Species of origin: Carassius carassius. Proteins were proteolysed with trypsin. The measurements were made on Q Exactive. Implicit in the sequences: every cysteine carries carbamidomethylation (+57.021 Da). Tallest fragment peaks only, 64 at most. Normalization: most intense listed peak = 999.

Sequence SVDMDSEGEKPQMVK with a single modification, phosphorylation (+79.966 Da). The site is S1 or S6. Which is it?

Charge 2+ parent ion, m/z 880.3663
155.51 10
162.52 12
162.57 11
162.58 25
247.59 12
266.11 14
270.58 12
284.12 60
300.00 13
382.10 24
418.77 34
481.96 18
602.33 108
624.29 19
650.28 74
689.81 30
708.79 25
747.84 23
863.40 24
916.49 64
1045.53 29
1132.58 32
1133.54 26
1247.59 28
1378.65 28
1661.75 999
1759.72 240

Modification site S1, peptide S(ph)VDMDSEGEKPQMVK. For y12++ at 689.81, y10+ at 1132.58 and y12+ at 1378.65, S1 gives a match and placement on S6 gives none.

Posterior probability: 0.99
Peaks accounted for: 1759.72 p+, 602.33 y5+, 916.49 y8+, 284.12 b3-H3PO4+, 1132.58 y10+, 689.81 y12++, 1045.53 y9+, 1378.65 y12+, 1247.59 y11+, 708.79 b13-H3PO4++, 382.10 b3+